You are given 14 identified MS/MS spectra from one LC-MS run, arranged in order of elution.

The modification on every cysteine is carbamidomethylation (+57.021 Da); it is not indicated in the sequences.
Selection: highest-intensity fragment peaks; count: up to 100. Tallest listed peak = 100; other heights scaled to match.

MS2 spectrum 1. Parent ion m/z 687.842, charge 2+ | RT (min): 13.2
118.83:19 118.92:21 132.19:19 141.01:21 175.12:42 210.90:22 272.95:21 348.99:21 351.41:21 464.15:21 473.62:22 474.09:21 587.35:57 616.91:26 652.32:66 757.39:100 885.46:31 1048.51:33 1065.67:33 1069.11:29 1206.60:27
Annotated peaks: 175.12: y1 +R, 757.39: y6, 885.46: y7 +Q, 1048.51: y8 +Y, 1206.60: y10 +GT, 652.32: y11²⁺ +P
Top hit: APGTYQPNKENR (99%)
Modified residues: none | Monoisotopic mass: 1373.6688 Da | Matched intensity: 44% | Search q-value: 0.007

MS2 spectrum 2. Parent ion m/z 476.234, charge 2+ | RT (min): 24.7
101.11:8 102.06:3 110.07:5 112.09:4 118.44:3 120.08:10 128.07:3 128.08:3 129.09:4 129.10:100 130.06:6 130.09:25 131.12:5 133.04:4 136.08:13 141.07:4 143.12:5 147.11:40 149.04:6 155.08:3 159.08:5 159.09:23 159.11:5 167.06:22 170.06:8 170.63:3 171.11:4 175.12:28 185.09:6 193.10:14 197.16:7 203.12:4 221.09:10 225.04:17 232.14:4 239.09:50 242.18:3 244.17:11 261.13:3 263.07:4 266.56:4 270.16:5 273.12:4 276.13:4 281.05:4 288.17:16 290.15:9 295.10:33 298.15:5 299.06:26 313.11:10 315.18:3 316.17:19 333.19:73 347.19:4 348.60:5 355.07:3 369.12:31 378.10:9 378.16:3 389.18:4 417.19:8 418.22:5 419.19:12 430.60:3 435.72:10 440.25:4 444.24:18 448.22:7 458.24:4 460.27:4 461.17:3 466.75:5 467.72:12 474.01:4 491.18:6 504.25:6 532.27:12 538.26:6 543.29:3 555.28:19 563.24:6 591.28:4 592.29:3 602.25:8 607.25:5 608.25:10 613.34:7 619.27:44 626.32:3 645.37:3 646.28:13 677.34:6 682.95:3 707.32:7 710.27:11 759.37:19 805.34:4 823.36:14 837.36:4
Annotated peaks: 147.11: y1 +K, 333.19: y2 +W, 448.22: y3 +D, 563.24: y4 +D, 710.27: y5 +M[Oxidation], 823.36: y6 +L, 242.18: b2 +KL, 504.25: b4 +M[Oxidation]D, 619.27: b5 +D, 805.34: b6 +W, 129.10: y1-H2O, 130.09: y1-NH3, 315.18: y2-H2O, 316.17: y2-NH3, 273.12: y4-H2O²⁺, 646.28: y5-CH4SO, 759.37: y6-CH4SO, 440.25: b4-CH4SO, 555.28: b5-CH4SO, 602.25: b5-NH3, 101.11: a1, 591.28: a5, 444.24: precursor-CH4SO²⁺, 467.72: precursor-NH3²⁺, 378.10: int M[Oxidation]DD, 491.18: int LM[Oxidation]DD, 159.09: immonium W
Top hit: KLM[Oxidation]DDWK (99%)
Modified residues: oxidation on M3 | Monoisotopic mass: 950.4532 Da | Matched intensity: 46% | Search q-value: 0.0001

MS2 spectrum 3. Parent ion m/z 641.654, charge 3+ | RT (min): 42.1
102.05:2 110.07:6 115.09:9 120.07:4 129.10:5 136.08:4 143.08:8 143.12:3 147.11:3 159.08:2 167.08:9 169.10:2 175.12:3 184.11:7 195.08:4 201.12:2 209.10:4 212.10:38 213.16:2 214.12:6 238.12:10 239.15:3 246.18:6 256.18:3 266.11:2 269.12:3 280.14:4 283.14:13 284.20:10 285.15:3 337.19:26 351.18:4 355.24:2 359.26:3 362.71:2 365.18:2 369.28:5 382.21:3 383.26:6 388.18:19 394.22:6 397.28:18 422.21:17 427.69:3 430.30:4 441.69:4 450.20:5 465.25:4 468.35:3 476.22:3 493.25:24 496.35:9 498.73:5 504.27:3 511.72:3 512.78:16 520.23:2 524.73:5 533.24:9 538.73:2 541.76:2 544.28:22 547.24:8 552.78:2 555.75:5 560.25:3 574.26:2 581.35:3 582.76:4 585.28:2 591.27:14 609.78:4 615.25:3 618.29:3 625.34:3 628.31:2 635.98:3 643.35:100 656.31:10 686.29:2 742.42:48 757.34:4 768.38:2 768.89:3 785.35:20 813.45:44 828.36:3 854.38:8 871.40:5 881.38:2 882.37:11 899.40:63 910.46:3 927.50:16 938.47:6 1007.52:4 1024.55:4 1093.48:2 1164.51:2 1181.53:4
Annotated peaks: 120.07: y1 +T, 388.18: y5, 544.28: y6 +R, 643.35: y7 +V, 742.42: y8 +V, 813.45: y9 +A, 927.50: y10 +N, 1024.55: y11 +P, 512.78: y11²⁺, 143.08: b2 +AA, 214.12: b3 +A, 285.15: b4 +A, 422.21: b5 +H, 493.25: b6 +A, 656.31: b7 +Y, 785.35: b8 +E, 899.40: b9 +N, 450.20: b9²⁺, 498.73: b10²⁺ +P, 555.75: b11²⁺ +N, 1181.53: b12 +A, 591.27: b12²⁺, 768.38: b15²⁺ +VVR, 102.05: y1-H2O, 159.08: y2-H2O, 625.34: y7-H2O, 362.71: y8-H2O²⁺, 910.46: y10-NH3, 1007.52: y11-NH3, 504.27: y11-NH3²⁺, 881.38: b9-H2O, 882.37: b9-NH3, 441.69: b9-NH3²⁺, 547.24: b11-NH3²⁺, 1164.51: b12-NH3, 582.76: b12-NH3²⁺, 115.09: a2, 394.22: a5, 465.25: a6, 628.31: a7, 871.40: a9, 635.98: precursor-NH3³⁺, 184.11: int NP-CO, 209.10: int AH, 212.10: int NP, 256.18: int VR, 269.12: int PGGG, 280.14: int AAH, 283.14: int PNA, 351.18: int AAAH, 355.24: int VVR, 382.21: int PNAV, 110.07: immonium H, 136.08: immonium Y, 768.89: b15²⁺ isotope
Top hit: AAAAHAYENPNAVVRPGGGT (99%)
Modified residues: none | Monoisotopic mass: 1921.9395 Da | Matched intensity: 74% | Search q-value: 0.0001

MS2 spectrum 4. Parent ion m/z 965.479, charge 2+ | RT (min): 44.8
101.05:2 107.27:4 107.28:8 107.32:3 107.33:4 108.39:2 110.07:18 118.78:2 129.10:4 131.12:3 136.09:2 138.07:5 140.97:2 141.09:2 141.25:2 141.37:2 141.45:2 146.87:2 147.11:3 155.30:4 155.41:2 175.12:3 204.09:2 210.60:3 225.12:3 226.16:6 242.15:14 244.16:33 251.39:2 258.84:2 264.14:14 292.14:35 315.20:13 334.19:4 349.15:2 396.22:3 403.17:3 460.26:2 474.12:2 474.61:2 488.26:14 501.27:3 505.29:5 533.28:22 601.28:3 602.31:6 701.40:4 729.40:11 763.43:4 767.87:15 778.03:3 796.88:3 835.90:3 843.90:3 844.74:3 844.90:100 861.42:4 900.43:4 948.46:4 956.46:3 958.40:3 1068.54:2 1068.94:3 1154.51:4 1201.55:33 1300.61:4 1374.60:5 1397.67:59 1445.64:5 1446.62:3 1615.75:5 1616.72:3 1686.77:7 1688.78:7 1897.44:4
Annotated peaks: 147.11: y1 +K, 244.16: y2 +P, 315.20: y3 +A, 501.27: y5 +GE, 602.31: y6 +T, 861.42: y8 +CV, 1201.55: y11 +PNE, 601.28: y11²⁺, 1300.61: y12 +V, 1397.67: y13 +P, 767.87: y14²⁺ +H, 844.90: y16²⁺ +PG, 242.15: b2 +LQ, 396.22: b4 +PG, 533.28: b5 +H, 729.40: b7 +PV, 1615.75: b15, 843.90: b16²⁺ +A, 129.10: y1-H2O, 226.16: y2-H2O, 835.90: y16-H2O²⁺, 900.43: y17-NH3²⁺, 225.12: b2-NH3, 505.29: a5, 701.40: a7, 292.14: int PGH, 334.19: int HPV, 488.26: int PGHPV, 110.07: immonium H
Top hit: LQPGHPVPNECVTGEAPK (99%)
Modified residues: only the fixed ones | Monoisotopic mass: 1928.9414 Da | Matched intensity: 74% | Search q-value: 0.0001

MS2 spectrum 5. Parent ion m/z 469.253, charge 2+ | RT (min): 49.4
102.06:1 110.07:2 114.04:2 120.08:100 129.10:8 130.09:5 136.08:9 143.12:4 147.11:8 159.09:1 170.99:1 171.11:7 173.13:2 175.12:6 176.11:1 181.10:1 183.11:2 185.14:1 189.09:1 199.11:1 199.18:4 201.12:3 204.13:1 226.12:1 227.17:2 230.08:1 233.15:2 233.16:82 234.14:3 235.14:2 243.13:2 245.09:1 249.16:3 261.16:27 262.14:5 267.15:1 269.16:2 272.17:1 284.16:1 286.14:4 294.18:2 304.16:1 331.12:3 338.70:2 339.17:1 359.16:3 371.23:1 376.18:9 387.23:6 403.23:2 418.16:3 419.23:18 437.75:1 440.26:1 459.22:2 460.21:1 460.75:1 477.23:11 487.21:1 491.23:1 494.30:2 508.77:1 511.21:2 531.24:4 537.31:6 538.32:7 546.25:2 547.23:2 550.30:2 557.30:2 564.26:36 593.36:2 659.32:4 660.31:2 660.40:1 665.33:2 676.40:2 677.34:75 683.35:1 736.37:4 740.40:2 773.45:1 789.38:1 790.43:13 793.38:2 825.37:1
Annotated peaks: 147.11: y1 +K, 262.14: y2 +D, 376.18: y3 +N, 477.23: y4 +T, 564.26: y5 +S, 677.34: y6 +L, 339.17: y6²⁺, 790.43: y7 +L, 261.16: b2 +FL, 129.10: y1-H2O, 130.09: y1-NH3, 359.16: y3-NH3, 459.22: y4-H2O, 460.21: y4-NH3, 546.25: y5-H2O, 547.23: y5-NH3, 660.31: y6-NH3, 233.16: a2, 173.13: int LS-CO, 183.11: int LS-H2O, 189.09: int ST, 199.18: int LL-CO, 201.12: int LS, 227.17: int LL, 230.08: int ND, 331.12: int TND, 418.16: int STND, 120.08: immonium F
Top hit: FLLSTNDK (99%)
Modified residues: none | Monoisotopic mass: 936.4916 Da | Matched intensity: 73% | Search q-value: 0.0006

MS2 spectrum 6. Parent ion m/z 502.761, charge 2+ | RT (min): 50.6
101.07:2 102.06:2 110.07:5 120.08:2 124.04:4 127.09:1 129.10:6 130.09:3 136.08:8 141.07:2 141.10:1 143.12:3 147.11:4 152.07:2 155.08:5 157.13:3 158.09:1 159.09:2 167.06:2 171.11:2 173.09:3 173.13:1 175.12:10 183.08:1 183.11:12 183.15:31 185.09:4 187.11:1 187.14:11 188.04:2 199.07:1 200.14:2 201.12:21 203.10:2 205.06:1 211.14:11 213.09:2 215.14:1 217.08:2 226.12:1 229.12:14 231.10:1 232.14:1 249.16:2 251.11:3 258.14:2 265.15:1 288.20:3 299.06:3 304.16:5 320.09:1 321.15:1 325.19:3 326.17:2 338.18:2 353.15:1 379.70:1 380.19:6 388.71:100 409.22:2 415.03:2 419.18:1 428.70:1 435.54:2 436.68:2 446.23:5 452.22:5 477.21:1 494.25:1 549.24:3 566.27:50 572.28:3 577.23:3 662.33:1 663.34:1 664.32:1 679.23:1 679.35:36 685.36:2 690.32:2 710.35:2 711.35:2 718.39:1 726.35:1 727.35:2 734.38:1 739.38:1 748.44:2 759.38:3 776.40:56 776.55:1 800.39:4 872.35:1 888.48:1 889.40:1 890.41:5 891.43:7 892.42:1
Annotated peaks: 175.12: y1 +R, 338.18: y2 +Y, 452.22: y3 +N, 566.27: y4 +N, 679.35: y5 +L, 776.40: y6 +P, 388.71: y6²⁺, 891.43: y7 +D, 229.12: b2 +LD, 326.17: b3 +P, 158.09: y1-NH3, 321.15: y2-NH3, 549.24: y4-NH3, 662.33: y5-NH3, 759.38: y6-NH3, 380.19: y6-NH3²⁺, 201.12: a2, 494.25: precursor-NH3²⁺, 183.15: int PL-CO, 185.09: int DP-CO, 211.14: int PL, 213.09: int DP, 325.19: int PLN, 136.08: immonium Y
Top hit: LDPLNNYR (99%)
Modified residues: none | Monoisotopic mass: 1003.5087 Da | Matched intensity: 68% | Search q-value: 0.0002
Probably co-isolated: GM[Oxidation]DLYFSR (2+), giving 205.06: b2, 320.09: b3, 409.22: y3, 572.28: y4, 685.36: y5, 800.39: y6

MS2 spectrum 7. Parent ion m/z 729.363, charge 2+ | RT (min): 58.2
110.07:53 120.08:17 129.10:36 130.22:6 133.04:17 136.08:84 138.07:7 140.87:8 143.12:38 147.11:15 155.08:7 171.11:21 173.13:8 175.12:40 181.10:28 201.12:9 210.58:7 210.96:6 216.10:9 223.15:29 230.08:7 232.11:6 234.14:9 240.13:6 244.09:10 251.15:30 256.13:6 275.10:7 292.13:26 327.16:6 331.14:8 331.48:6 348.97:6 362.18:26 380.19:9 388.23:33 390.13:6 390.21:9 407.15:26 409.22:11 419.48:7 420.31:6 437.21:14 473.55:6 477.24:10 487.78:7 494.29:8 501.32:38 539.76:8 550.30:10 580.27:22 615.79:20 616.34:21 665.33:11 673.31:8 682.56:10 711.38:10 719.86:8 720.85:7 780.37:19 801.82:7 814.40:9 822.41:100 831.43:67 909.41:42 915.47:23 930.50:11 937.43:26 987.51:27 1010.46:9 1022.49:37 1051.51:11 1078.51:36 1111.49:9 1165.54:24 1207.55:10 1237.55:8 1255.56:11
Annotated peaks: 147.11: y1 +K, 234.14: y2 +S, 1078.51: y9, 539.76: y9²⁺, 1207.55: y10 +E, 251.15: b2 +HI, 380.19: b3 +E, 477.24: b4 +P, 1111.49: b9, 129.10: y1-H2O, 362.18: b3-H2O, 223.15: a2, 720.85: precursor-NH3²⁺, 110.07: immonium H, 133.04: immonium C(cam), 136.08: immonium Y
Top hit: HIEPPDCYVLSK (90%)
Modified residues: only the fixed ones | Monoisotopic mass: 1456.7021 Da | Matched intensity: 28% | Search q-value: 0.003

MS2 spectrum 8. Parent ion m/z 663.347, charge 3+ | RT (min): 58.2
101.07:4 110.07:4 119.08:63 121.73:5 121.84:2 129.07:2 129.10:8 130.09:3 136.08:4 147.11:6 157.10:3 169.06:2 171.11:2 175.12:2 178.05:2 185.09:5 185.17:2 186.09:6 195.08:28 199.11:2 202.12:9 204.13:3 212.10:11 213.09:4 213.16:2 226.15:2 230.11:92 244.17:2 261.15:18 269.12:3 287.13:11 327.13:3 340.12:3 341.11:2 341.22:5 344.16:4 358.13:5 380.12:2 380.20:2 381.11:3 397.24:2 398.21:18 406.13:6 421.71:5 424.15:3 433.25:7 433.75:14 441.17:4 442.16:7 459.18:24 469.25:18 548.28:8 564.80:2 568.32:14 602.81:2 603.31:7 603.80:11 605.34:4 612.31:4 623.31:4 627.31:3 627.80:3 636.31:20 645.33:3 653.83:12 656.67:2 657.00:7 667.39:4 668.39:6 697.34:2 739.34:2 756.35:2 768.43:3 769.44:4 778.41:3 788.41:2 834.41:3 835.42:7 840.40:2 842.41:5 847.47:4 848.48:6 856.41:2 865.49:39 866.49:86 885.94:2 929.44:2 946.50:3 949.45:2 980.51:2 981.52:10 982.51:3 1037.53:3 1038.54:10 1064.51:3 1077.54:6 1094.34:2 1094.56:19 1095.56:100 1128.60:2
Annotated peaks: 147.11: y1 +K, 244.17: y2 +P, 341.22: y3 +P, 171.11: y3²⁺, 842.41: y7, 421.71: y7²⁺, 929.44: y8 +S, 185.09: b2 +SP, 397.24: b4 +VL, 946.50: b10, 129.10: y1-H2O, 130.09: y1-NH3, 226.15: y2-H2O, 778.41: y7-CH4SO, 1095.56: y10-H2O, 548.28: y10-H2O²⁺, 645.33: b6-NH3, 1128.60: b12-H2O, 564.80: b12-H2O²⁺, 157.10: a2, 101.07: immonium Q, 110.07: immonium H
Top hit: SPVLQHVGGALSPEM[Oxidation]QPPK (90%)
Modified residues: oxidation on M15 | Monoisotopic mass: 1987.0197 Da | Matched intensity: 20% | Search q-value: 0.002

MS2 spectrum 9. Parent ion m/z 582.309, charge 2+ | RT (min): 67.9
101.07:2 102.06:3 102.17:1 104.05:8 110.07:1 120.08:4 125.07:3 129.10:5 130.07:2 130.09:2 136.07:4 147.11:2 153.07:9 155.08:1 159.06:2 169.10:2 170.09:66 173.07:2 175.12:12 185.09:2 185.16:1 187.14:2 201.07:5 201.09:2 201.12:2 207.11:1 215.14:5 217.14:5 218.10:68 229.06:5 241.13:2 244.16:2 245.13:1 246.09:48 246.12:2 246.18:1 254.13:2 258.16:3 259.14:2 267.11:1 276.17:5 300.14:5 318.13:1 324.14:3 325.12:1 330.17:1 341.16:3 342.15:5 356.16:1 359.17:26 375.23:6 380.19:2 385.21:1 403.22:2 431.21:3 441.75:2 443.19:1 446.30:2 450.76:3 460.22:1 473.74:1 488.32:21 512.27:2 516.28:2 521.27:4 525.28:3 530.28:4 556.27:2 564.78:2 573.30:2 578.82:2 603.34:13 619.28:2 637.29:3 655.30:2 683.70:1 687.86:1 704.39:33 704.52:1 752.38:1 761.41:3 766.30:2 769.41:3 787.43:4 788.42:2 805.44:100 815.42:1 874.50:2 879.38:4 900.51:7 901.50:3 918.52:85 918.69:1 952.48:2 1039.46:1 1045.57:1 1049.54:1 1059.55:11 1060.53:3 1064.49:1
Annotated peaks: 175.12: y1 +R, 276.17: y2 +T, 375.23: y3 +V, 488.32: y4 +L, 603.34: y5 +D, 704.39: y6 +T, 805.44: y7 +T, 918.52: y8 +L, 525.28: y9²⁺ +M, 246.09: b2 +NM, 359.17: b3 +L, 460.22: b4 +T, 258.16: y2-H2O, 259.14: y2-NH3, 787.43: y7-H2O, 788.42: y7-NH3, 900.51: y8-H2O, 901.50: y8-NH3, 450.76: y8-H2O²⁺, 516.28: y9-H2O²⁺, 229.06: b2-NH3, 341.16: b3-H2O, 342.15: b3-NH3, 443.19: b4-NH3, 218.10: a2, 573.30: precursor-H2O²⁺, 187.14: int LT-CO, 201.12: int VT, 215.14: int LT, 217.14: int ML-CO, 245.13: int ML, 318.13: int TTD, 330.17: int TDL, 431.21: int LTTD, 104.05: immonium M
Top hit: NMLTTDLVTR (99%)
Modified residues: none | Monoisotopic mass: 1162.6016 Da | Matched intensity: 69% | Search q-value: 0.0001

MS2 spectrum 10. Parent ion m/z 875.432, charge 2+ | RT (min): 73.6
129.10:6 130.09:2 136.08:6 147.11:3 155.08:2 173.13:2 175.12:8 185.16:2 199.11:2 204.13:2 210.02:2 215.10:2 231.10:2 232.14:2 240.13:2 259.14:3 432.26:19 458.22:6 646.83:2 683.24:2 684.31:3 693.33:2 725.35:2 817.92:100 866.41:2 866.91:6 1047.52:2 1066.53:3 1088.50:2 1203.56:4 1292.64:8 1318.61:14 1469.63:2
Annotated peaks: 175.12: y1 +R, 432.26: y4 +GVT, 1292.64: y12, 646.83: y12²⁺, 817.92: y14²⁺ +WR, 458.22: b3 +DWR, 684.31: b5 +PE, 1203.56: b10, 1318.61: b11 +D, 259.14: y2-NH3, 866.41: precursor-H2O²⁺, 866.91: precursor-NH3²⁺, 215.10: int VD, 136.08: immonium Y
Top hit: DWRPEGVTYVDGVTR (90%)
Modified residues: none | Monoisotopic mass: 1748.8482 Da | Matched intensity: 81% | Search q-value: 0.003

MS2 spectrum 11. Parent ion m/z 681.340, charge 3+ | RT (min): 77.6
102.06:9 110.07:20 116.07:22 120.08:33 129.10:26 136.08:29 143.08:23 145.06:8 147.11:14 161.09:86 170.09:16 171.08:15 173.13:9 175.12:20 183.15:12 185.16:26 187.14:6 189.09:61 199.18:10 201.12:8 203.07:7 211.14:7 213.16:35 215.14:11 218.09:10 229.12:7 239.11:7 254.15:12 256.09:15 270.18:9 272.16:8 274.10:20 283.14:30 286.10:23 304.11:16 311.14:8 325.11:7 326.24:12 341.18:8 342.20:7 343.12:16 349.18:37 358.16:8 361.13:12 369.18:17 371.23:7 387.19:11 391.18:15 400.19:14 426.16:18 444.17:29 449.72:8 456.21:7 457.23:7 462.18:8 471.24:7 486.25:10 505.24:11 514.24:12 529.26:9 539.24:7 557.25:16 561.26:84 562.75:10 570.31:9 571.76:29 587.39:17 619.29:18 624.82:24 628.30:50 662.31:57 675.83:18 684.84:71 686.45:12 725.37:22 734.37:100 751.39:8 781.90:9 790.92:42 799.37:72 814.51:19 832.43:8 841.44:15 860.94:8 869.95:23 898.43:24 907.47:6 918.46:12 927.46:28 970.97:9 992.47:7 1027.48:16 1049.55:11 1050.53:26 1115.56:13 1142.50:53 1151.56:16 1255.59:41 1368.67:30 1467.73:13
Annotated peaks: 175.12: y1 +R, 349.18: y3 +SS, 561.26: y5 +PD, 662.31: y6 +T, 799.37: y7 +H, 400.19: y7²⁺, 898.43: y8 +V, 449.72: y8²⁺, 1027.48: y9 +E, 514.24: y9²⁺, 1142.50: y10 +D, 571.76: y10²⁺, 1255.59: y11 +L, 628.30: y11²⁺, 1368.67: y12 +L, 684.84: y12²⁺, 1467.73: y13 +V, 734.37: y13²⁺, 790.92: y14²⁺ +I, 841.44: y15²⁺ +T, 869.95: y16²⁺ +G, 927.46: y17²⁺ +D, 970.97: y18²⁺ +S, 189.09: b2 +TS, 304.11: b3 +D, 361.13: b4 +G, 462.18: b5 +T, 391.18: y7-H2O²⁺, 505.24: y9-H2O²⁺, 562.75: y10-H2O²⁺, 619.29: y11-H2O²⁺, 675.83: y12-H2O²⁺, 725.37: y13-H2O²⁺, 781.90: y14-H2O²⁺, 832.43: y15-H2O²⁺, 860.94: y16-H2O²⁺, 918.46: y17-H2O²⁺, 171.08: b2-H2O, 286.10: b3-H2O, 343.12: b4-H2O, 444.17: b5-H2O, 557.25: b6-H2O, 161.09: a2, 185.16: int IV-CO, 187.14: int TI-CO, 201.12: int LD-CO, 203.07: int SD, 213.16: int IV, 215.14: int TI, 229.12: int LD, 239.11: int HT, 254.15: int GTI-H2O, 256.09: int DGT-H2O, 272.16: int GTI, 274.10: int DGT, 326.24: int IVL, 342.20: int LLD, 358.16: int LDE, 371.23: int GTIV, 387.19: int DGTI, 457.23: int LDEV, 471.24: int LLDE, 102.06: immonium E, 110.07: immonium H
Top hit: TSDGTIVLLDEVHTPDSSR (99%)
Modified residues: none | Monoisotopic mass: 2040.9964 Da | Matched intensity: 74% | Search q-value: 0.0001

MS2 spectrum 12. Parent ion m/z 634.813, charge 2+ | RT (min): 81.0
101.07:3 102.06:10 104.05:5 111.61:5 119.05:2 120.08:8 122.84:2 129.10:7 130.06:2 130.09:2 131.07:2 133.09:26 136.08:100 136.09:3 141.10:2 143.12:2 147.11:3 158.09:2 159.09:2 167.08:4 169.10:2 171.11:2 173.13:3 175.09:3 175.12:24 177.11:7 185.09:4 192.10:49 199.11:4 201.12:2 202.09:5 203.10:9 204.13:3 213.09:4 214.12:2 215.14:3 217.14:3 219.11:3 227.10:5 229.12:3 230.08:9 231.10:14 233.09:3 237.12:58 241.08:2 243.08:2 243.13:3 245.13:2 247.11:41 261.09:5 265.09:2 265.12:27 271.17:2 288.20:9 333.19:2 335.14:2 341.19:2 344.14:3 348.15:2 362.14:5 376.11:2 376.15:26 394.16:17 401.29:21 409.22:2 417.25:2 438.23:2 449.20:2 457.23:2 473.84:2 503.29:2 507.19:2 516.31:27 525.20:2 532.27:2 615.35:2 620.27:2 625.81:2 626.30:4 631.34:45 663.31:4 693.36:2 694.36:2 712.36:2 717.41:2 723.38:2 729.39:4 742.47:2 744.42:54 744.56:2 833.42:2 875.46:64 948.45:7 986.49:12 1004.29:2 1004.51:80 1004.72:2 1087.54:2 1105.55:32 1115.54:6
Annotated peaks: 175.12: y1 +R, 288.20: y2 +I, 401.29: y3 +I, 516.31: y4 +D, 631.34: y5 +D, 744.42: y6 +L, 875.46: y7 +M, 438.23: y7²⁺, 1004.51: y8 +E, 1105.55: y9 +T, 265.12: b2 +YT, 394.16: b3 +E, 525.20: b4 +M, 158.09: y1-NH3, 271.17: y2-NH3, 986.49: y8-H2O, 1087.54: y9-H2O, 247.11: b2-H2O, 376.15: b3-H2O, 507.19: b4-H2O, 620.27: b5-H2O, 237.12: a2, 625.81: precursor-H2O²⁺, 626.30: precursor-NH3²⁺, 201.12: int LD-CO, 203.10: int TE-CO, 213.09: int TE-H2O, 217.14: int ML-CO, 229.12: int LD, 231.10: int TE, 233.09: int EM-CO, 243.08: int EM-H2O, 245.13: int ML, 261.09: int EM, 344.14: int LDD, 362.14: int TEM, 457.23: int LDDI, 102.06: immonium E, 104.05: immonium M, 136.08: immonium Y
Top hit: YTEMLDDIIR (99%)
Modified residues: none | Monoisotopic mass: 1267.6118 Da | Matched intensity: 75% | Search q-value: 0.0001

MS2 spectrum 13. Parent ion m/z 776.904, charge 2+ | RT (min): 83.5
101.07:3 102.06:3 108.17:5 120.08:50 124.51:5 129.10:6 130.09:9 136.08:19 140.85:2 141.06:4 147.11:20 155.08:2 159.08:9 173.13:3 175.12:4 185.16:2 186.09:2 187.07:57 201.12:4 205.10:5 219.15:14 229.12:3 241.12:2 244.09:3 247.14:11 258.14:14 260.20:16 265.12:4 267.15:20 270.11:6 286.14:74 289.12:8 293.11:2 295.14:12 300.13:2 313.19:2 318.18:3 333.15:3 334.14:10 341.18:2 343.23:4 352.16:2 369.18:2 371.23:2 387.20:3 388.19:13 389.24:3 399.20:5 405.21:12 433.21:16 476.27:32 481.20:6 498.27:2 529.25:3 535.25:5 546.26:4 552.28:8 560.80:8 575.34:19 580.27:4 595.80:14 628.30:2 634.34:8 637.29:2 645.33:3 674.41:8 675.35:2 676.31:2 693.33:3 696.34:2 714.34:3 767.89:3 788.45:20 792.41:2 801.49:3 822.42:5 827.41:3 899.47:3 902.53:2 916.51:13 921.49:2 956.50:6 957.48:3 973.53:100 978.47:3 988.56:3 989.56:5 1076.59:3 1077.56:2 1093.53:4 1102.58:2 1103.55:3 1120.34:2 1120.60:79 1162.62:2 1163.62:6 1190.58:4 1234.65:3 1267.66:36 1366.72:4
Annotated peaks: 147.11: y1 +K, 260.20: y2 +I, 389.24: y3 +E, 476.27: y4 +S, 575.34: y5 +V, 674.41: y6 +V, 788.45: y7 +N, 916.51: y8 +Q, 973.53: y9 +G, 1120.60: y10 +F, 560.80: y10²⁺, 1267.66: y11 +F, 634.34: y11²⁺, 187.07: b2 +GE, 286.14: b3 +V, 433.21: b4 +F, 580.27: b5 +F, 637.29: b6 +G, 978.47: b9 +QNV, 129.10: y1-H2O, 130.09: y1-NH3, 371.23: y3-H2O, 899.47: y8-NH3, 956.50: y9-NH3, 1102.58: y10-H2O, 552.28: y10-NH3²⁺, 675.35: y12-NH3²⁺, 159.08: a2, 258.14: a3, 405.21: a4, 767.89: precursor-H2O²⁺, 186.09: int GQ, 201.12: int EV-CO, 205.10: int FG, 219.15: int VF-CO, 229.12: int EV, 247.14: int VF, 267.15: int FF-CO, 295.14: int FF, 300.13: int GQN, 313.19: int NVV, 333.15: int FGQ, 352.16: int FFG, 101.07: immonium Q, 102.06: immonium E, 120.08: immonium F
Top hit: GEVFFGQNVVSEIK (99%)
Modified residues: none | Monoisotopic mass: 1551.7933 Da | Matched intensity: 76% | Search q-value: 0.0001

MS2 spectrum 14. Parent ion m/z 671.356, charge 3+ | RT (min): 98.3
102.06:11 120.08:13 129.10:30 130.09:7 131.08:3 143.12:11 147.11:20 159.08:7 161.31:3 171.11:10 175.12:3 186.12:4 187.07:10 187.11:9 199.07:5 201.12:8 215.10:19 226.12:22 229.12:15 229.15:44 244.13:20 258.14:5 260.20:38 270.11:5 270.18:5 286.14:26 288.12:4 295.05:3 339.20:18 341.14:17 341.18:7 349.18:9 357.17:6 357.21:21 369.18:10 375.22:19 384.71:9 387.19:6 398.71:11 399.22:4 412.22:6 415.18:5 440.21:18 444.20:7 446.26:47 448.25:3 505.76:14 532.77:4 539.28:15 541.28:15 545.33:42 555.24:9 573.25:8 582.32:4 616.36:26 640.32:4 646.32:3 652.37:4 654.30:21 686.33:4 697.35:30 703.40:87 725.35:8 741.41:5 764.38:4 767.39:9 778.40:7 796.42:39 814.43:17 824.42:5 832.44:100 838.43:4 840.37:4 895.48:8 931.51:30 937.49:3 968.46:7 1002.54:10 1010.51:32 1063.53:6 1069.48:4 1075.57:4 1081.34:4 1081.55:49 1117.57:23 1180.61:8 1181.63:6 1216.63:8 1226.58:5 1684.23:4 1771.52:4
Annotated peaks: 147.11: y1 +K, 260.20: y2 +L, 375.22: y3 +D, 446.26: y4 +A, 545.33: y5 +V, 616.36: y6 +A, 703.40: y7 +S, 832.44: y8 +E, 931.51: y9 +V, 1002.54: y10 +A, 1117.57: y11 +D, 1216.63: y12 +V, 244.13: b2 +DK, 357.21: b3 +L, 582.32: b5 +PQ, 697.35: b6 +D, 349.18: b6²⁺, 796.42: b7 +V, 398.71: b7²⁺, 895.48: b8 +V, 448.25: b8²⁺, 1010.51: b9 +D, 505.76: b9²⁺, 1081.55: b10 +A, 541.28: b10²⁺, 1180.61: b11 +V, 129.10: y1-H2O, 130.09: y1-NH3, 814.43: y8-H2O, 226.12: b2-H2O, 339.20: b3-H2O, 778.40: b7-H2O, 1063.53: b10-H2O, 646.32: b12-H2O²⁺, 131.08: int SA-CO, 143.12: int AV-CO, 159.08: int SA, 171.11: int AV, 187.07: int DA, 187.11: int DV-CO, 201.12: int VE-CO, 215.10: int DV, 229.12: int VE, 258.14: int SAV, 270.11: int ESA-H2O, 286.14: int VDA, 288.12: int ESA, 341.14: int PQD, 357.17: int AVAD, 387.19: int AVES, 399.22: int VADL, 415.18: int DAVE, 440.21: int PQDV, 539.28: int PQDVV, 654.30: int PQDVVD, 102.06: immonium E
Top hit: DKLPQDVVDAVESAVADLK (99%)
Modified residues: none | Monoisotopic mass: 2011.0474 Da | Matched intensity: 82% | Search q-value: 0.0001

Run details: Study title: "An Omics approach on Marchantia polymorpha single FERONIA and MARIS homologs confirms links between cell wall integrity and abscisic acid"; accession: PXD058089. Source species: Marchantia polymorpha. Conditions of this sample: run type: fraction series; material: thallus with rhizoids; pooled conditions: Tak-1, Tak-2, Mpfer-1, Mpmri-1; extract: strong cation exchange fractionation; fraction: SCX fraction 7. Enzyme: trypsin. The instrument in this experiment was Q Exactive Plus; ions were fragmented by HCD.